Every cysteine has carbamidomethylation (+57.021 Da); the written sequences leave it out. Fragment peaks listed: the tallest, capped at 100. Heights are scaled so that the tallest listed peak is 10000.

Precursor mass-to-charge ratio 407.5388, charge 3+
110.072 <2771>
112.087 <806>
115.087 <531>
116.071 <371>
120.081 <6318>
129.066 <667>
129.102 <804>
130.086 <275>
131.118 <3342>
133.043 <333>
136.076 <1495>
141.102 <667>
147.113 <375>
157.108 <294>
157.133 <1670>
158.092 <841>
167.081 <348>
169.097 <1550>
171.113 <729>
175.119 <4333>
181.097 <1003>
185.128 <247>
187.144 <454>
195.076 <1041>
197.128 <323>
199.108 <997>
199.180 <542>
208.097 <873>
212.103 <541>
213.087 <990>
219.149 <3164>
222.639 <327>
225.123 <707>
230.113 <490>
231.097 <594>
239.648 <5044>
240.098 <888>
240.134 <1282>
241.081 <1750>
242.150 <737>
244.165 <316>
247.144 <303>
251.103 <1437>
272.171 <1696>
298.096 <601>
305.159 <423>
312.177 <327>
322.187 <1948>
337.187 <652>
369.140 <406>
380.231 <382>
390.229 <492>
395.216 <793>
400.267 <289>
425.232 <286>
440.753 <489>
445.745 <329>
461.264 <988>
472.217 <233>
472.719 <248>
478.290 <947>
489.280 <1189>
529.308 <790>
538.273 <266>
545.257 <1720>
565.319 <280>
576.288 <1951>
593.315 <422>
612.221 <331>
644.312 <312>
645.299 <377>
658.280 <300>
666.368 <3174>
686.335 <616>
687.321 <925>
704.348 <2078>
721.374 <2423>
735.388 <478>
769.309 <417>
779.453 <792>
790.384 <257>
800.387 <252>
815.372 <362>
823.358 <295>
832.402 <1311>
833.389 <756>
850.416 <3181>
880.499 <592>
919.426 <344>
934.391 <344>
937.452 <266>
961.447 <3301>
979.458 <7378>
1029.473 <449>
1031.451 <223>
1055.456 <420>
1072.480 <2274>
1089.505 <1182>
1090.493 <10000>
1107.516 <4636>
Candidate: LQEEQDRFR
How sure: very strong, 99%
Modifications: none; Error: +0.0 ppm; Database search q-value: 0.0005
Assignments: Imm-R-NH3 112.087, Imm-F 120.081, y1-H2O 157.108, y1-NH3 158.092, y1 175.119, b2-NH3 225.123, y3++ 239.648, b2 242.150, y2-NH3 305.159, y2 322.187, y3-NH3 461.264, y3 478.290, y8-H2O++ 545.257, y4-NH3 576.288, y4 593.315, y5-NH3 704.348, y5 721.374, y6-H2O 832.402, y6-NH3 833.389, y6 850.416, y7-H2O 961.447, y7 979.458, b8-NH3 1029.473, y8-H2O 1089.505, y8-NH3 1090.493, y8 1107.516

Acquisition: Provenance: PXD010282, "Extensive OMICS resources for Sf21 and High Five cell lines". Species listed for the study: Spodoptera frugiperda and Trichoplusia ni. Sample details: strain: Sf21; material: cells; extract: tryptic peptides, high pH reversed-phase prefractionated; method: MaxQuant Andromeda peak list, HCD FTMS. Protein digestion was performed with trypsin. Fragment peaks have been charge-reduced to 1+ wherever their charge could be determined.